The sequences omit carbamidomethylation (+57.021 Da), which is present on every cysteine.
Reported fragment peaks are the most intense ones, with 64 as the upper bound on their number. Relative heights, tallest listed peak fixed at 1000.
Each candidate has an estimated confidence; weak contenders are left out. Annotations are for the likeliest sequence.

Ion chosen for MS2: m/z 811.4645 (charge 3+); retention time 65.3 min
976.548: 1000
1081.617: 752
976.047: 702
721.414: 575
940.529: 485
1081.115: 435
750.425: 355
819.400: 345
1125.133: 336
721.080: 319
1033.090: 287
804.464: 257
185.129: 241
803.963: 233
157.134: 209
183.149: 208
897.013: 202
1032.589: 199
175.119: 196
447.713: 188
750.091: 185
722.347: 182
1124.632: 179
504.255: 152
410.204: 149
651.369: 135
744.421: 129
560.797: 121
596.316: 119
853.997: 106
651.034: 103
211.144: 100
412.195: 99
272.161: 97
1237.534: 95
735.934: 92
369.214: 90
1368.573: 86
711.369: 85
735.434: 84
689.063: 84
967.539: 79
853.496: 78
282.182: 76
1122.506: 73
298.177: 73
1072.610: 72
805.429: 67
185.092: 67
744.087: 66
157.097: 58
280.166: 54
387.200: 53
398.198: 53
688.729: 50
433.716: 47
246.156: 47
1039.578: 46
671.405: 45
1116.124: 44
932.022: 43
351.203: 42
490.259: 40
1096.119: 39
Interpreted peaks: 976.548 = y(17)++ M+1, 1081.617 = y(19)++ M+1, 976.047 = y(17)++, 721.414 = y(19)+++ M+1, 940.529 = y(16)++, 1081.115 = y(19)++, 750.425 = y(20)+++ M+1, 1125.133 = y(20)++ M+1, 721.080 = y(19)+++, 1033.090 = y(18)++ M+1, 804.464 = y(13)++ M+1, 185.129 = b(2), 803.963 = y(13)++, 157.134 = a(2), 897.013 = y(15)++, 1032.589 = y(18)++, 175.119 = y(1), 750.091 = y(20)+++, 1124.632 = y(20)++, 853.997 = y(14)++ M+1, 272.161 = b(3), 735.934 = y(12)++ M+1, 369.214 = b(4), 735.434 = y(12)++, 967.539 = y(17)-NH3++, 853.496 = y(14)++, 282.182 = int. PIA, 298.177 = int. LSP, 1072.610 = y(19)-NH3++, 280.166 = int. LSP-H2O, 387.200 = y(3), 671.405 = y(11)++, 1116.124 = y(20)-NH3++, 932.022 = y(16)-NH3++, 351.203 = b(4)-H2O
Likeliest peptide: ALSPIASSVHQLLLIQAFRPDR [0.99]
Modifications: none
Formula: C110H182N32O30
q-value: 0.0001
Protein match: Dynein heavy chain, cytoplasmic (Dhc64C, P37276)
Organism: Drosophila melanogaster
Observed mass: 2431.372 Da
Likely interfering peptide: NGQTREHALLAFTLGVKQLIVGVNKMDSSEPPYSEAR (5+, m/z 812.03): 246.156 = y(2), 722.347 = y(6), 819.400 = y(7), 1122.506 = y(10), 1237.534 = y(11), 1368.573 = y(12)

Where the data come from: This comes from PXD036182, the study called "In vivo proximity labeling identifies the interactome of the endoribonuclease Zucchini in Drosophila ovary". The sample was sourced from Drosophila melanogaster. TurboID proximity labeling in Drosophila ovaries was used to map the proximal proteome of the piRNA biogenesis endoribonuclease Zucchini (Zuc). Biotinylated peptides from ovaries expressing Zuc-TurboID were compared with a control TurboID construct, here a nuclear export signal (NES) TurboID. Recorded for this sample: material: ovary; genotype: transgenic Zucchini-TurboID; treatment: bait: Zucchini-TurboID; extract: streptavidin-enriched biotinylated peptides. The peptides come from proteins digested with trypsin. Instrument used: Orbitrap Eclipse. Fragmentation used: HCD.